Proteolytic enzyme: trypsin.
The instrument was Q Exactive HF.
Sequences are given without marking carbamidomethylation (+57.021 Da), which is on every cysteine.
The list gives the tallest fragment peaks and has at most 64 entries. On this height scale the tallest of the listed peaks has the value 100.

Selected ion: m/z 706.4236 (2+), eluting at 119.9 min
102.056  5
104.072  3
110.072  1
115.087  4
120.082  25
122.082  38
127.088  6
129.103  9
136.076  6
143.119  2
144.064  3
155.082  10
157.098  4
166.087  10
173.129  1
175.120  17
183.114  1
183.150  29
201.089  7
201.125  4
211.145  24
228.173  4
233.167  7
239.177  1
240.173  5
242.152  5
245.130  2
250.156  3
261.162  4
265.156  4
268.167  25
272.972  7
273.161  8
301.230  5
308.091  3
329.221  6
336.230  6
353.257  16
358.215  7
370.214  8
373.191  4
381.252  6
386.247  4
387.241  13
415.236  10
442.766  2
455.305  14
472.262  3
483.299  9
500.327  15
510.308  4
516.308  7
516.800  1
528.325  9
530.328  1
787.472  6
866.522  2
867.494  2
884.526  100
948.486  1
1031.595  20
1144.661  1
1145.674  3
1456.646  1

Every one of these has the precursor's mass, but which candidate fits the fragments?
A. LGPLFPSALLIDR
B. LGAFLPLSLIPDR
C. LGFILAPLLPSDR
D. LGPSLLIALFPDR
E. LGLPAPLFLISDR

A, LGPLFPSALLIDR.

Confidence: 99%
Peak annotations: 120.082 -> immonium F | 127.088 -> int GP-CO | 143.119 -> a2 | 155.082 -> int GP | 175.120 -> y1 | 183.150 -> int PL-CO | 211.145 -> int PL | 233.167 -> int LF-CO | 240.173 -> a3 | 245.130 -> int FP | 250.156 -> b3-H2O | 261.162 -> int LF | 268.167 -> b3 | 353.257 -> a4 | 358.215 -> int PLF | 381.252 -> b4 | 415.236 -> int GPLF | 442.766 -> y8++ | 500.327 -> a5 | 510.308 -> b5-H2O | 528.325 -> b5 | 787.472 -> y7 | 866.522 -> y8-H2O | 867.494 -> y8-NH3 | 884.526 -> y8 | 1031.595 -> y9